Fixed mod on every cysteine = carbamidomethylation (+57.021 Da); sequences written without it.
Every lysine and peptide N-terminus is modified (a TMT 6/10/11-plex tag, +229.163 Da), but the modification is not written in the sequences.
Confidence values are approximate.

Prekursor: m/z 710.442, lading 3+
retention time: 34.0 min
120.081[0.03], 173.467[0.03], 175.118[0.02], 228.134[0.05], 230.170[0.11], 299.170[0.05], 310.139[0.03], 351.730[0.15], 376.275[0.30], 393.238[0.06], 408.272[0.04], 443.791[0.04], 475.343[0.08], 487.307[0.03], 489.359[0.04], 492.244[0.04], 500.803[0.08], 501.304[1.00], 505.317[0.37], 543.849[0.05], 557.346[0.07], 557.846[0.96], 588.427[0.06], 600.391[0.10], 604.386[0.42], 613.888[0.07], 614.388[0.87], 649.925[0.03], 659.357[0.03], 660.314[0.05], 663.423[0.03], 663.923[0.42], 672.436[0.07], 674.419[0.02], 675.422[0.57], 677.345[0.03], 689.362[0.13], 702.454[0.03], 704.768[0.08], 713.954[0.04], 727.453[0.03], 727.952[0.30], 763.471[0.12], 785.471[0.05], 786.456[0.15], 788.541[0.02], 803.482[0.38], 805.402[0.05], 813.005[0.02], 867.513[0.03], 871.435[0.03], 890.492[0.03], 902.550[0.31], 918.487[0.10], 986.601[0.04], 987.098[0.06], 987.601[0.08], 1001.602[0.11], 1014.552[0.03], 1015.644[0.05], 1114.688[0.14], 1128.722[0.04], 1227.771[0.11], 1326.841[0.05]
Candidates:
  KDIADLIVQAVEK [0.99]
Mods: only the fixed ones
Theoretical neutral mass: 2128.3076 Da
Bond coverage: 11 of 12
Source protein: G domain-containing protein (CTHT_0071850, G0SFR6)
Position in protein: 448-460
Taxon: Chaetomium thermophilum
Measured neutral mass: 2128.304 Da
Order not shown by the fragments: K1-D2
Labelled peaks: 228.134 internal VQ, 230.170 whole tag, 299.170 internal VQA, 351.730 b2²⁺, 376.275 y1, 393.238 y5-H2O²⁺, 408.272 b3²⁺, 443.791 b4²⁺, 487.307 y2-H2O, 501.304 b5²⁺, 505.317 y2, 557.846 b6²⁺, 604.386 y3, 614.388 b7²⁺, 663.923 b8²⁺, 675.422 y4, 702.454 b2, 704.768 precursor-NH3³⁺, 727.952 b9²⁺, 763.471 b10²⁺, 785.471 y5-H2O, 786.456 y5-NH3, 803.482 y5, 813.005 b11²⁺, 902.550 y6, 1001.602 b5, 1114.688 b6, 1128.722 y8, 1227.771 b7, 1326.841 b8

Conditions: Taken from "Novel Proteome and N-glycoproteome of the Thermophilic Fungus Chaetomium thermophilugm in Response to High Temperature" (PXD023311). Sample organism: Thermochaetoides thermophila. Sample conditions: strain: CGMCC 3.17990; material: mycelium; medium: CCM medium; time: 3 days growth; temperature: 30, 50 and 55 °C mixed in one TMT set; fraction: 12. Protease used: trypsin. Acquisition details: instrument Q Exactive Plus, fragmentation HCD.